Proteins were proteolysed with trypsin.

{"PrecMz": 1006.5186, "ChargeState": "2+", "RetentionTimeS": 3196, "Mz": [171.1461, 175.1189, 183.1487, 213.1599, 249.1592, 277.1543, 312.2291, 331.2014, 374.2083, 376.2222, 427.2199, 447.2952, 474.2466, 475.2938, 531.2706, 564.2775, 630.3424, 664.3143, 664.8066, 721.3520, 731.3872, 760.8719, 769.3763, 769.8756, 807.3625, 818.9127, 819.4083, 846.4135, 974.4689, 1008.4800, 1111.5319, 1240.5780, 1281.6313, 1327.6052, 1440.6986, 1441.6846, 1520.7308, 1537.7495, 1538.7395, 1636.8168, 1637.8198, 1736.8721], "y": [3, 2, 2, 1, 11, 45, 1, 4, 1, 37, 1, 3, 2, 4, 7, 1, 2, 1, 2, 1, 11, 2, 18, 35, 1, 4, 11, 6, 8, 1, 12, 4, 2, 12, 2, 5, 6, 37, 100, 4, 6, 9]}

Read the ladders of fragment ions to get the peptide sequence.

For the precursor at m/z 1006.5186 in charge state 2+, the neutral mass is 2011.023 Da.

y ladder as read from the C-terminus, with water plus a proton (19.018) as the base:
y1 175.1189: +156.1011 = R
y(n) 474.2466: +299.1277 = unidentified residues
y(n) 531.2706: +57.0240 = G
y(n) 630.3424: +99.0718 = V
y(n) 731.3872: +101.0448 = T
y(n) 846.4135: +115.0263 = D
y(n) 974.4689: +128.0554 = Q
y(n) 1111.5319: +137.0630 = H
y(n) 1240.5780: +129.0461 = E
y(n) 1327.6052: +87.0272 = S
y(n) 1440.6986: +113.0934 = L/I
y(n) 1537.7495: +97.0509 = P
y(n) 1636.8168: +99.0673 = V
MH+ exceeds the last y ion by 375.21, corresponding to unidentified residues

b ions, from the N-terminus, starting at a proton (1.007):
b2 277.1543: +276.1470 = tentatively L/I + Y, order unknown
b3 376.2222: +99.0679 = V
b4 475.2938: +99.0716 = V
b(n) 1281.6313: +806.3375 = unidentified residues

Together the steps give {276.1470}VVPLSEHQDTVG{299.1277}R, with each open stretch written as its mass. Read L as L or I.

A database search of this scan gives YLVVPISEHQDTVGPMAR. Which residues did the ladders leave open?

The gap of 276.1470 is YL, calculated 276.147.
The gap of 299.1277 is PMA, calculated 299.130.
Its calculated mass is 2011.020 Da, and the precursor gives 2011.023.

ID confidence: confident, 99%
Peak labels:
ion	m/z
y1+	175.1189
y4+	474.2466
y5+	531.2706
y6+	630.3424
y7+	731.3872
y8+	846.4135
y9+	974.4689
y10+	1111.5319
y11+	1240.5780
y12+	1327.6052
y12++	664.3143
y13+	1440.6986
y14+	1537.7495
y14++	769.3763
y15+	1636.8168
y15++	818.9127
b2+	277.1543
b3+	376.2222
b4+	475.2938
b11+	1281.6313
y14-NH3+	1520.7308
y14-NH3++	760.8719
a2+	249.1592
a4+	447.2952
int LV	213.1599
int LVV	312.2291
int PISE	427.2199
int PISEH	564.2775
y15+ isotope	1637.8198